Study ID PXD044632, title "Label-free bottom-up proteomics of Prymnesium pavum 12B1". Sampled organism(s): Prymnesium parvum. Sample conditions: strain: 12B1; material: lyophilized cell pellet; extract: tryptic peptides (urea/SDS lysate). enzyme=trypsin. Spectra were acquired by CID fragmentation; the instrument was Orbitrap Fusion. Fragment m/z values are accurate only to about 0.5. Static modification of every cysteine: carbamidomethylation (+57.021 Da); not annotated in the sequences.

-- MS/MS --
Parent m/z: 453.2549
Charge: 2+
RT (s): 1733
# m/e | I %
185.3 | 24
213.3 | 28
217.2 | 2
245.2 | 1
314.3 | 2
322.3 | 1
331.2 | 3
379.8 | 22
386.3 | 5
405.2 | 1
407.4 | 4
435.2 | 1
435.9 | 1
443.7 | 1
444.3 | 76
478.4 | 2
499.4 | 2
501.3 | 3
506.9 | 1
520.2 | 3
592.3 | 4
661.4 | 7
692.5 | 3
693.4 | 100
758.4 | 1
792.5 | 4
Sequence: IVTNAPYK - confident
Theoretical neutral mass: 904.5018 Da
Precursor mass error: -7.2 ppm
Intensity explained: 81%
Bonds covered: 4 of 7
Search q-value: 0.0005
From protein: Photosystem II 12 kDa extrinsic protein (AB1Y20_023184, A0AB34JD60)
Position in protein: 98-105
Neutral mass: 904.495 Da
Peak labels:
- 407.4: y3
- 592.3: y5
- 693.4: y6
- 792.5: y7
- 213.3: b2
- 314.3: b3
- 499.4: b5
- 185.3: a2
- 444.3: parent-H2O^2